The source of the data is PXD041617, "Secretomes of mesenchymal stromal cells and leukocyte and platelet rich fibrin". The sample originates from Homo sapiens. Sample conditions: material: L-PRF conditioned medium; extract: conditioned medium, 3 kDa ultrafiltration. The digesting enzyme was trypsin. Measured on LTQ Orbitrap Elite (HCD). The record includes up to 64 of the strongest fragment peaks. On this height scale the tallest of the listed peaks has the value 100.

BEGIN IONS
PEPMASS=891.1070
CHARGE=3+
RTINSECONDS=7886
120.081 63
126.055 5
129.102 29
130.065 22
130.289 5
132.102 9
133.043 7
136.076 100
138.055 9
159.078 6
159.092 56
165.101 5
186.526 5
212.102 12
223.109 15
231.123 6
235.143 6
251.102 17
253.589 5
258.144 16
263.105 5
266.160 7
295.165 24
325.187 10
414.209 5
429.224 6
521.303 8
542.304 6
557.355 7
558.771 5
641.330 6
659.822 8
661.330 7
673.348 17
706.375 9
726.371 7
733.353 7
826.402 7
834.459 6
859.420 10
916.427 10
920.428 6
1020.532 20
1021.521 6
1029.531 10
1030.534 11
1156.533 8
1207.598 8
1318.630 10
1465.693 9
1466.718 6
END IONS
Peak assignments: 132.102: y1; 295.165: y2; 706.375: y6; 834.459: y7; 1020.532: y9; 266.160: b2; 429.224: b3; 542.304: b4; 673.348: b5; 859.420: b6; 1029.531: b8; 1318.630: b11; 659.822: b11(2+); 1465.693: b12; 733.353: b12(2+); 826.402: b13(2+); 212.102: int(PN); 223.109: int(SY-CO); 251.102: int(SY); 258.144: int(EK); 325.187: int(PNL); 120.081: imm F; 136.076: imm Y; 159.092: imm W; 1030.534: b8 M+1
Peptide matches:
1. KHYLMWGLSSDFWGEKPNLSYI (prob. 0.99)
Monoisotopic mass: 2670.2941 Da
Bond coverage: 13 of 21
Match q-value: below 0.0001
Termini: one end was not made by the enzyme
Stretches of unproven order: K1-H2, G7-L8, S9-D11, G14-E15, P17-S20